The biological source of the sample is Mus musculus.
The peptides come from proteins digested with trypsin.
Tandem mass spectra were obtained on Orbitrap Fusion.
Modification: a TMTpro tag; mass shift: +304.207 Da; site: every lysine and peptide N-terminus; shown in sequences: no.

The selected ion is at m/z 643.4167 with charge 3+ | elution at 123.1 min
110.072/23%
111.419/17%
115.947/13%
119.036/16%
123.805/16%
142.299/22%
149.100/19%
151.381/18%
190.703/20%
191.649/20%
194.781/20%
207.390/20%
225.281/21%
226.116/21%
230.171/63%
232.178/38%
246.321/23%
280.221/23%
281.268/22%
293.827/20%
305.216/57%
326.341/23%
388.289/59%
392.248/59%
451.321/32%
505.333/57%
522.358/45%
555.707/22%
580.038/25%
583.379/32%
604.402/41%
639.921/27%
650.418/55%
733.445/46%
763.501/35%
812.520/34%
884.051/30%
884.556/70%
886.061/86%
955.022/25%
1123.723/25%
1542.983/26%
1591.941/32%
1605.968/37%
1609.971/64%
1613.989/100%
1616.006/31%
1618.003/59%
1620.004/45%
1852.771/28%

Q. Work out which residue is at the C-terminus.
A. Lysine, i.e. K.

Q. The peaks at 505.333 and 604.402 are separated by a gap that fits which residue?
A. Difference 99.069, in line with valine (V) (residue mass 99.068).

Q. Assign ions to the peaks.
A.
ion	m/z
y(1) +K	451.321
y(2) +A	522.358
y(3) +Q	650.418
y(4) +I	763.501
b(1) +S	392.248
b(2) +I	505.333
b(3) +V	604.402
b(4) +E	733.445
b(5)^2+ +K	583.379
b(6)^2+ +I	639.921
whole tag	305.216

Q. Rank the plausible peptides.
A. {"SIVEKIQAK": "very high"}

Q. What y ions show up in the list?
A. y1, y2, y3 and y4.

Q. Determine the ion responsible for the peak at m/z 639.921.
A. It is b(6)^2+ at m/z 639.921: the first 6 residues (SIVEKI), charge 2+.

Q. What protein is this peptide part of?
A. Reticulon-3 (Rtn3, Q9ES97), residues 946 to 954.

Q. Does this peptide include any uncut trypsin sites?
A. Uncut after K5; total 1.